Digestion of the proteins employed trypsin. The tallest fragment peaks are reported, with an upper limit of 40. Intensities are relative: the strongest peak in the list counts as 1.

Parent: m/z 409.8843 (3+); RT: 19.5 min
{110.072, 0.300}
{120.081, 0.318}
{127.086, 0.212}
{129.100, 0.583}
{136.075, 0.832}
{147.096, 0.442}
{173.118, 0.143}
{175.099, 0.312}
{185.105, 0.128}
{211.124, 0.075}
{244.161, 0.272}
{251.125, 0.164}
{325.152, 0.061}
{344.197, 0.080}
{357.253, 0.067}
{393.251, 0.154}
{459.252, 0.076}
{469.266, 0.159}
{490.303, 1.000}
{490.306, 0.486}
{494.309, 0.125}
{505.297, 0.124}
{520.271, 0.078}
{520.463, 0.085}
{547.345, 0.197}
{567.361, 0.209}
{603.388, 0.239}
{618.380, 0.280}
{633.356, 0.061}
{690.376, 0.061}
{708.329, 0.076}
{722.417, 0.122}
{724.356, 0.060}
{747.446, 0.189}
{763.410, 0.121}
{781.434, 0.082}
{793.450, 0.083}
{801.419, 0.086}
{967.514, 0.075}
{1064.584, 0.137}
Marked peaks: immonium H at 110.072 | y_1-H2O+ at 129.100 | immonium Y at 136.075 | y_2+ at 244.161 | y_3+ at 357.253 | y_4+ at 494.309 | y_6+ at 722.417 | y_7+ at 793.450 | y_9+ at 967.514 | y_10+ at 1064.584
Putative IDs:
  YPSSAN(deam)LHLPK (prob. 90%)
Formula: C56H86N14O17
Precursor error: +1.2 ppm
Matched intensity: 31%
Bonds covered: 7 of 10
Residues the ladder does not order: N6-L7, P10-K11